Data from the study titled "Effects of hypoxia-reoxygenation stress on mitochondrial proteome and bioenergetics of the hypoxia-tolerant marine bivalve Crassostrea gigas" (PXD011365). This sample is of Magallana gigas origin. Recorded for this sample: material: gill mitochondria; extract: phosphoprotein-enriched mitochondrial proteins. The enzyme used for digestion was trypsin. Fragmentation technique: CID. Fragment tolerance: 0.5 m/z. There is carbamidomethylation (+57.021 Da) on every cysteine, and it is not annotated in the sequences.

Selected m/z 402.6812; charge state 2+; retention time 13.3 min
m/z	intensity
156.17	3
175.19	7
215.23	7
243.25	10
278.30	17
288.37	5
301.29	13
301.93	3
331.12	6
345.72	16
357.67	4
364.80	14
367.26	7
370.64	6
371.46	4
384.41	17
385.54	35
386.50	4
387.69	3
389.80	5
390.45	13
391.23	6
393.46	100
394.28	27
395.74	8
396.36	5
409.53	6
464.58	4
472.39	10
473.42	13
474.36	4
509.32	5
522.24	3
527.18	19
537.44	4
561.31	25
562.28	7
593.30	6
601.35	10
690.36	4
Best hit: NPAEDMK
Posterior probability: 0.98
Calculated monoisotopic mass: 803.3484 Da
Error: -0.6 ppm
Explained intensity: 15%
Bonds covered: 4 of 6
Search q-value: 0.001
Protein: Nucleosome assembly protein 1-like 1 (A0A8W8N679)
Residues: 150-156
Protein's organism: Magallana gigas
Neutral mass: 803.348 Da
Order taken from the database: E4-D5, M6-K7
Assignments: y2 278.30; y6 2+ 345.72; b5-H2O 509.32; y4 522.24; b5 527.18; y5 593.30; y6 690.36